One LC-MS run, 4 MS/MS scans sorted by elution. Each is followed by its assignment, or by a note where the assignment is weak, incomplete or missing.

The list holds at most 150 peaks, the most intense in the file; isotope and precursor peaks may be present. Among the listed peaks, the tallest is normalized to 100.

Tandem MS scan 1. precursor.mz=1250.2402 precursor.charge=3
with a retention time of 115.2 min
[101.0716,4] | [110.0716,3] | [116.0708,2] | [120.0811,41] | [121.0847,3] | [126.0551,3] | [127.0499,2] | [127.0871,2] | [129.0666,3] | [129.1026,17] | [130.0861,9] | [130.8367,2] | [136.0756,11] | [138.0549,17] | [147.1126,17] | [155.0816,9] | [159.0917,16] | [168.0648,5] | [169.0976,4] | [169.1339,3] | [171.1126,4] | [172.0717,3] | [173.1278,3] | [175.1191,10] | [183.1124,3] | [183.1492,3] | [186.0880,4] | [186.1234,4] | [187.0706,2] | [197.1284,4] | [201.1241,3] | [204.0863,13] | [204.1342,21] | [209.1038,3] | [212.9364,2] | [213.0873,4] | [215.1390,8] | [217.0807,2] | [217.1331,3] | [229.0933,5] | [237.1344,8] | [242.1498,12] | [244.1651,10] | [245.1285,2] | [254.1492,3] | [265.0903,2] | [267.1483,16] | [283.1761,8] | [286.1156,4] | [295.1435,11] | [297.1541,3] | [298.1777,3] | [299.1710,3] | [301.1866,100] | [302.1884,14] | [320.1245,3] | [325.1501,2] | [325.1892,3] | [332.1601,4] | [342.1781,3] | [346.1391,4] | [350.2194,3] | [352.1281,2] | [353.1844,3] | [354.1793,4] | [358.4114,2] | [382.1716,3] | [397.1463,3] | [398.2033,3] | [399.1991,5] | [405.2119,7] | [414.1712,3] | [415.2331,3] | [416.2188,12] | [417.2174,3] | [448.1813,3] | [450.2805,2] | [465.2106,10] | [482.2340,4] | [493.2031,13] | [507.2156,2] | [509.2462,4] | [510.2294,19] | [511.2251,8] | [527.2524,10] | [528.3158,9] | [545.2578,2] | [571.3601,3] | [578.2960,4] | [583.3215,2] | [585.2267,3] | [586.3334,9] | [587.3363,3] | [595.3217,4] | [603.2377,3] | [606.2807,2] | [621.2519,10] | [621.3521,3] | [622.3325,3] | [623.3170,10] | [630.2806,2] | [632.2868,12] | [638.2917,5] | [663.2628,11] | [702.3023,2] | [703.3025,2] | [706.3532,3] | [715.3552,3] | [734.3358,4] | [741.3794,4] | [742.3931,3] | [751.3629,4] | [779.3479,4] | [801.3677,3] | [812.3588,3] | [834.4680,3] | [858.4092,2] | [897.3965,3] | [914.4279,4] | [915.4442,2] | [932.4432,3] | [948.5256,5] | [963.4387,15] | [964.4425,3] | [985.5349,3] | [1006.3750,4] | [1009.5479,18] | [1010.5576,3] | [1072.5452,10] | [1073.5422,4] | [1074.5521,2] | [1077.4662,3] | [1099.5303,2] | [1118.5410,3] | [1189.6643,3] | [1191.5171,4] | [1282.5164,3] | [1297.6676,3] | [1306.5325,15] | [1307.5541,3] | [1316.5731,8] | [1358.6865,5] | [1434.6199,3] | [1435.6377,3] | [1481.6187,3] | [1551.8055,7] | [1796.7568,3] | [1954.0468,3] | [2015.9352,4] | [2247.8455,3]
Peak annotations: 147.1126 is y1 +K; 204.1342 is y2 +G; 301.1866 is y3 +P; 416.2188 is y4 +D; 545.2578 is y5 +E; 632.2868 is y6 +S; 779.3479 is y7 +F; 963.4387 is y9 +PS; 1191.5171 is y11 +NN; 171.1126 is b2 +LG; 342.1781 is b4 +GN; 399.1991 is b5 +G; 527.2524 is b6 +Q; 129.1026 is y1-H2O; 130.0861 is y1-NH3; 186.1234 is y2-H2O; 283.1761 is y3-H2O; 398.2033 is y4-H2O; 1307.5541 is y23-NH3(2+); 325.1501 is b4-NH3; 382.1716 is b5-NH3; 509.2462 is b6-H2O; 510.2294 is b6-NH3; 622.3325 is b7-H2O; 623.3170 is b7-NH3; 751.3629 is b8-NH3; 914.4279 is b9-NH3; 1099.5303 is b10-H2O; 127.0871 is int PG-CO; 155.0816 is int PG; 172.0717 is int GN; 186.0880 is int GQ; 213.0873 is int DP; 217.0807 is int SE; 217.1331 is int PF-CO; 229.0933 is int NN; 242.1498 is int QL; 245.1285 is int PF; 286.1156 is int GGNG; 299.1710 is int GQL; 332.1601 is int PFS; 405.2119 is int LQY; 621.2519 is int PFSSSD; 663.2628 is int PSFSED; 101.0716 is imm. Q; 120.0811 is imm. F; 136.0756 is imm. Y; 159.0917 is imm. W; 121.0847 is imm. F 13C; 302.1884 is y3 13C; 964.4425 is y9 13C
Ranking:
1. LGGNGQLQYWPFSSSDLYNWKN(+0.98)NNPSFSEDPGK at M+1	tentative, 60%
2. LGGNGQLQYWPFSSSDLYNWKNNNPSFSEDPGK at M+2	doubtful, 5%
3. LGGNGQLQYWPFSSSDLYNWKNN(+0.98)NPSFSEDPGK at M+1	doubtful, 5%
4. LGGNGQLQYWPFSSSDLYNWKNNN(+0.98)PSFSEDPGK at M+1	doubtful, 5%

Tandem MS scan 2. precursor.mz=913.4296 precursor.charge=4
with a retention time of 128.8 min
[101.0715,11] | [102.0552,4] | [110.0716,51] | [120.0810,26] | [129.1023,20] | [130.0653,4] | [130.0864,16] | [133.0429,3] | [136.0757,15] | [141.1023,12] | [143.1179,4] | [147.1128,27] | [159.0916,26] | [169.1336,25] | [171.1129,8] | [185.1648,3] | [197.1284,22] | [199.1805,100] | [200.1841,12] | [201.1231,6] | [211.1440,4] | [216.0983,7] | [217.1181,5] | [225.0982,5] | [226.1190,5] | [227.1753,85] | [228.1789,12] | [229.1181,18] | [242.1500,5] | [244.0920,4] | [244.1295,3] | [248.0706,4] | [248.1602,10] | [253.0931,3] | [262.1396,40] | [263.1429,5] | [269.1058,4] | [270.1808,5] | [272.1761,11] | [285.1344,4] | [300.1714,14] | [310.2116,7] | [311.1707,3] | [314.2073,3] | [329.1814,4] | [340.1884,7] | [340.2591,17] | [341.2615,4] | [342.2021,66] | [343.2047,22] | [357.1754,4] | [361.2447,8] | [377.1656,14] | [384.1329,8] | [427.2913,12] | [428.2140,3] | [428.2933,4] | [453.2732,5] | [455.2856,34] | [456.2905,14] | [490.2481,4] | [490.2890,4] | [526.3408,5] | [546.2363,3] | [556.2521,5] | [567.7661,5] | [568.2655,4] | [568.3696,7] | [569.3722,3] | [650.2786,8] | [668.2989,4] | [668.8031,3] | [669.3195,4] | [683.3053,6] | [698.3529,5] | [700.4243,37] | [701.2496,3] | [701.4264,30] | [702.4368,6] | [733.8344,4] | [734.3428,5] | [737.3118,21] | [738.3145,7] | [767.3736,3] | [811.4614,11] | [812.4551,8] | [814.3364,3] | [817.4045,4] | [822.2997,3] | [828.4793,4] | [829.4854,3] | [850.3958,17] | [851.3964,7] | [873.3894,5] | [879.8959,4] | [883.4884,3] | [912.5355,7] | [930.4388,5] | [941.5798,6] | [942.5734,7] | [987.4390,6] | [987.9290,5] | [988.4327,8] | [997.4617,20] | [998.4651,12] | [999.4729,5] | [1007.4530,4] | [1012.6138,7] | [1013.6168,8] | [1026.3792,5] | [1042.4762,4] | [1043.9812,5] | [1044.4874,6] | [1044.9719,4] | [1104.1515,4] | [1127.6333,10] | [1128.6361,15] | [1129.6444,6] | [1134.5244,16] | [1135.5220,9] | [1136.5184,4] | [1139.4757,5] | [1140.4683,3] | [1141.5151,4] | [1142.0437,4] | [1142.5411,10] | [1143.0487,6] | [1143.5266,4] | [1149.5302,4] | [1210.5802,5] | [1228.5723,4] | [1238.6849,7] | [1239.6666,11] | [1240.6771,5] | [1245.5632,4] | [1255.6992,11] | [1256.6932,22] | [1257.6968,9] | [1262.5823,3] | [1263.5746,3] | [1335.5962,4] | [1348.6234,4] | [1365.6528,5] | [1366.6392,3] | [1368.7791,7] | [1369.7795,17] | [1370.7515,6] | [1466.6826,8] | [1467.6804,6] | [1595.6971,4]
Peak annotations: 147.1128 is y1 +K; 262.1396 is y2 +D; 377.1656 is y3 +D; 490.2481 is y4 +L; 650.2786 is y5 +C(+57.02); 737.3118 is y6 +S; 850.3958 is y7 +L; 997.4617 is y8 +F; 1134.5244 is y9 +H; 567.7661 is y9(2+); 1262.5823 is y10 +Q; 1466.6826 is y12 +GF; 733.8344 is y12(2+); 1595.6971 is y13 +E; 879.8959 is y14(2+) +Y; 987.4390 is y16(2+) +SQ; 1043.9812 is y17(2+) +L; 1142.0437 is y19(2+) +PV; 1210.5802 is y20(2+) +H; 227.1753 is b2 +LI; 340.2591 is b3 +L; 526.3408 is b4 +W; 1228.5723 is b10; 1365.6528 is b11 +H; 129.1023 is y1-H2O; 130.0864 is y1-NH3; 244.1295 is y2-H2O; 1245.5632 is y10-NH3; 199.1805 is a2; 169.1336 is int PV-CO; 197.1284 is int PV; 201.1231 is int LS; 216.0983 is int SQ; 225.0982 is int SH; 229.1181 is int LD; 248.0706 is int SC(+57.02); 253.0931 is int DH; 269.1058 is int HM; 272.1761 is int LW-CO; 285.1344 is int HF; 300.1714 is int LW; 310.2116 is int PVL; 311.1707 is int LSQ-H2O; 329.1814 is int LSQ; 384.1329 is int MDH; 546.2363 is int LWMD; 101.0715 is imm. Q; 102.0552 is imm. E; 110.0716 is imm. H; 120.0810 is imm. F; 133.0429 is imm. C(cam); 136.0757 is imm. Y; 159.0916 is imm. W; 200.1841 is a2 13C; 228.1789 is b2 13C; 263.1429 is y2 13C; 341.2615 is b3 13C; 568.2655 is y9(2+) 13C; 734.3428 is y12(2+) 13C; 738.3145 is y6 13C; 851.3964 is y7 13C; 998.4651 is y8 13C; 999.4729 is y8 13C2; 1044.4874 is y17(2+) 13C; 1135.5220 is y9 13C; 1136.5184 is y9 13C2; 1142.5411 is y19(2+) 13C; 1143.0487 is y19(2+) 13C2; 1263.5746 is y10 13C; 1467.6804 is y12 13C
Ranking:
1. LILWMDHMTSHPVLSQYEGFQHFLSC(+57.02)LDDK at M+3	confident, 98%
Cleavages seen: 20 of 29

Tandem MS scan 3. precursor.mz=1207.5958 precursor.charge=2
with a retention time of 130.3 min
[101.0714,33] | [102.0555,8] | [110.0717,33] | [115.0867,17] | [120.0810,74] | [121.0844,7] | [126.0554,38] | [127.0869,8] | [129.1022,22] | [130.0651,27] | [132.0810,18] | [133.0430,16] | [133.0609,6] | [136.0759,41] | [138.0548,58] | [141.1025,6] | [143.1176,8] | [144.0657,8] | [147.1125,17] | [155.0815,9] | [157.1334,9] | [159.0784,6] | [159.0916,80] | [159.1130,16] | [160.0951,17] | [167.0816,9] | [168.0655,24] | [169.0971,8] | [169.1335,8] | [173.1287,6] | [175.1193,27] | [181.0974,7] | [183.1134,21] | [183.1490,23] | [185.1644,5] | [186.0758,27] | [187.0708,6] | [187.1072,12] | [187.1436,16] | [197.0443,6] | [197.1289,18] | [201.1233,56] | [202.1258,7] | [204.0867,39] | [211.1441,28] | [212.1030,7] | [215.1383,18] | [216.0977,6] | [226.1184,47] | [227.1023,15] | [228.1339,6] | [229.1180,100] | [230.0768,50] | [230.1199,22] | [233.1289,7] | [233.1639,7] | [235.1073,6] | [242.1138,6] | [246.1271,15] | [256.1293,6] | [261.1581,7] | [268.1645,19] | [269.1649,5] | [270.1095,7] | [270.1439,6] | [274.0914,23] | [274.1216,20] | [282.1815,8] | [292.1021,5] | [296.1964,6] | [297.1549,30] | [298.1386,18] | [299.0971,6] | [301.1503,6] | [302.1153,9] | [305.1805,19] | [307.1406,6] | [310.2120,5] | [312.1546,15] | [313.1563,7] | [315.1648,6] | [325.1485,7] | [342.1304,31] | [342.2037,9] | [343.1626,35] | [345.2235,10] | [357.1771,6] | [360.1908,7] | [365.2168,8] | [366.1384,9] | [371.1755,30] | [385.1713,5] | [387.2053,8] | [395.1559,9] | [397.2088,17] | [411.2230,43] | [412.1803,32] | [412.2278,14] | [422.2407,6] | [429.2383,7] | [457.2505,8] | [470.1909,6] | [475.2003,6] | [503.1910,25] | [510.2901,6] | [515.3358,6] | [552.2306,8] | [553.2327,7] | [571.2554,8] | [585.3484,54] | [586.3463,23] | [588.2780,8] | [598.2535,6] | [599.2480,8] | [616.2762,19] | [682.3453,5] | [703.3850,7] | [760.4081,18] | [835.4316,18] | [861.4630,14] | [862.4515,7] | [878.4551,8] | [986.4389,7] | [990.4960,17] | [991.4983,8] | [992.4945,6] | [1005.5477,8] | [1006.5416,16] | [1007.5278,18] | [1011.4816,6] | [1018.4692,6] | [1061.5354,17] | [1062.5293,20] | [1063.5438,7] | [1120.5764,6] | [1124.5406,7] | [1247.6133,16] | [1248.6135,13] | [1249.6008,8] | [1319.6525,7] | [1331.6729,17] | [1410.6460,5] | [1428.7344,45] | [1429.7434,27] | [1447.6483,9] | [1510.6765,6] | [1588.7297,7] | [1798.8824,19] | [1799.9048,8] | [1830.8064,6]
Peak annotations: 147.1125 is y1 +K; 305.1805 is y3 +GT; 878.4551 is y8; 1120.5764 is y10 +IE; 1331.6729 is y12 +PN; 1428.7344 is y13 +P; 1798.8824 is y16 +PIC(+57.02); 230.0768 is b2 +NN(+0.98); 343.1626 is b3 +L; 503.1910 is b4 +C(+57.02); 616.2762 is b5 +L; 986.4389 is b8 +PIC(+57.02); 129.1022 is y1-H2O; 325.1485 is b3-H2O; 598.2535 is b5-H2O; 599.2480 is b5-NH3; 315.1648 is a3; 588.2780 is a5; 102.0555 is imm. E; 133.0430 is imm. C(cam); 1429.7434 is y13 13C
Ranking:
1. NN(+0.98)LC(+57.02)LPIC(+57.02)PPNIESMEILGTK	leaning, 70%
2. N(+0.98)NLC(+57.02)LPIC(+57.02)PPNIESMEILGTK	doubtful, 25%

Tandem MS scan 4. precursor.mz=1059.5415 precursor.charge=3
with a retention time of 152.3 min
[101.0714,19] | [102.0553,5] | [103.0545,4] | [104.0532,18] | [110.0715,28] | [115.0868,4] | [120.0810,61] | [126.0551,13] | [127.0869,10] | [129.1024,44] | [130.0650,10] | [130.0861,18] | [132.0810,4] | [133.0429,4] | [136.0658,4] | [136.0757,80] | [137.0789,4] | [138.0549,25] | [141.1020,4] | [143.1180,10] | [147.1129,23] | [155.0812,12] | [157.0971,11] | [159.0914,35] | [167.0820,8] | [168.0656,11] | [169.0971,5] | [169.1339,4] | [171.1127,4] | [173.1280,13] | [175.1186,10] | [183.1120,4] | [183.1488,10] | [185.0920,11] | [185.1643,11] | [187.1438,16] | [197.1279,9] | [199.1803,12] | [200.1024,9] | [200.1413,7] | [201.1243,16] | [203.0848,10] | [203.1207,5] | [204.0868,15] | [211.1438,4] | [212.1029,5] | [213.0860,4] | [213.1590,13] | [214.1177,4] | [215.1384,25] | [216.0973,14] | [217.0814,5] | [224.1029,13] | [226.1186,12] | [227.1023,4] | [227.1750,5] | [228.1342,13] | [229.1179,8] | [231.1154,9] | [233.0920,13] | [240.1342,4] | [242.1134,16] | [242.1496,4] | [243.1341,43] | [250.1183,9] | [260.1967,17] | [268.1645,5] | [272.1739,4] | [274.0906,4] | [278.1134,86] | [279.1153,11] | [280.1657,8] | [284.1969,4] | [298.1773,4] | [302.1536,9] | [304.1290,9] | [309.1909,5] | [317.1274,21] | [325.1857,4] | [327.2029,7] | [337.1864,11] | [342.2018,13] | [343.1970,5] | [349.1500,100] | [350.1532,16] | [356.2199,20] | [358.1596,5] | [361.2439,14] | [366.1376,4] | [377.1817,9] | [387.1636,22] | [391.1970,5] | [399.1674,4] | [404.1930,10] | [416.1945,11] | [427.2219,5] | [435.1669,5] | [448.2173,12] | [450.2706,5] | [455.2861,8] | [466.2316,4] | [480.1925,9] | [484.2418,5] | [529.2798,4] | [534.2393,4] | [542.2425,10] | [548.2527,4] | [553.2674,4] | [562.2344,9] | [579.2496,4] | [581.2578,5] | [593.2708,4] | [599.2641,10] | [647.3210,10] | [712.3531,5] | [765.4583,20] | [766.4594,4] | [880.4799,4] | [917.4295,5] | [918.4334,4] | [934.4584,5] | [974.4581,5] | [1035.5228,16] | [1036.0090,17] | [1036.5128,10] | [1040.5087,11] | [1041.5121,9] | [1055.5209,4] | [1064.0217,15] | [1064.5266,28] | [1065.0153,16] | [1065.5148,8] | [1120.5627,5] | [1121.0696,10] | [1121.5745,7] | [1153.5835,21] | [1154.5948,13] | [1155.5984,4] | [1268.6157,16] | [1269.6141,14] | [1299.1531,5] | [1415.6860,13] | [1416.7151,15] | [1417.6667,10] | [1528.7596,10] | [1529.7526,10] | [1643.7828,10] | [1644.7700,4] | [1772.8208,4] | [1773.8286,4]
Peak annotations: 147.1129 is y1 +K; 260.1967 is y2 +L; 361.2439 is y3 +T; 765.4583 is y6 +RTF; 880.4799 is y7 +D; 1040.5087 is y8 +C(+57.02); 1153.5835 is y9 +L; 1268.6157 is y10 +D; 1415.6860 is y11 +F; 1528.7596 is y12 +L; 1643.7828 is y13 +D; 1772.8208 is y14 +E; 1035.5228 is y17(2+) +PSL; 1064.0217 is y18(2+) +G; 1120.5627 is y19(2+) +L; 278.1134 is b2 +YN; 349.1500 is b3 +A; 480.1925 is b4 +M; 579.2496 is b5 +V; 934.4584 is b8 +LEL; 129.1024 is y1-H2O; 130.0861 is y1-NH3; 1055.5209 is y18-NH3(2+); 562.2344 is b5-NH3; 917.4295 is b8-NH3; 250.1183 is a2; 224.1029 is int GPS-H2O; 242.1134 is int GPS; 268.1645 is int LGP; 280.1657 is int PSL-H2O; 284.1969 is int LLG; 298.1773 is int PSL; 302.1536 is int AMV; 317.1274 is int NAM; 342.2018 is int VLE; 356.2199 is int LEL; 358.1596 is int LED; 416.1945 is int NAMV; 455.2861 is int VLEL; 542.2425 is int PSLED; 102.0553 is imm. E; 104.0532 is imm. M; 120.0810 is imm. F; 133.0429 is imm. C(cam); 136.0757 is imm. Y; 137.0789 is imm. Y 13C; 279.1153 is b2 13C; 350.1532 is b3 13C; 766.4594 is y6 13C; 918.4334 is b8-NH3 13C; 1041.5121 is y8 13C; 1064.5266 is y18(2+) 13C; 1121.0696 is y19(2+) 13C; 1121.5745 is y19(2+) 13C2; 1154.5948 is y9 13C; 1155.5984 is y9 13C2; 1269.6141 is y10 13C; 1529.7526 is y12 13C; 1773.8286 is y14 13C
Ranking:
1. YNAMVLELLGPSLEDLFDLC(+57.02)DRTFTLK at M+3	confident, 99%
Cleavages seen: 19 of 26

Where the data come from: Species in the dataset: Homo sapiens and Mus musculus. Experimental condition: strain: Pan02 (pancreatic cancer cell line); material: exosomes from cell culture supernatant; extract: sequential ultracentrifugation, tryptic digest. Cleavage enzyme: trypsin. Fragmentation by HCD.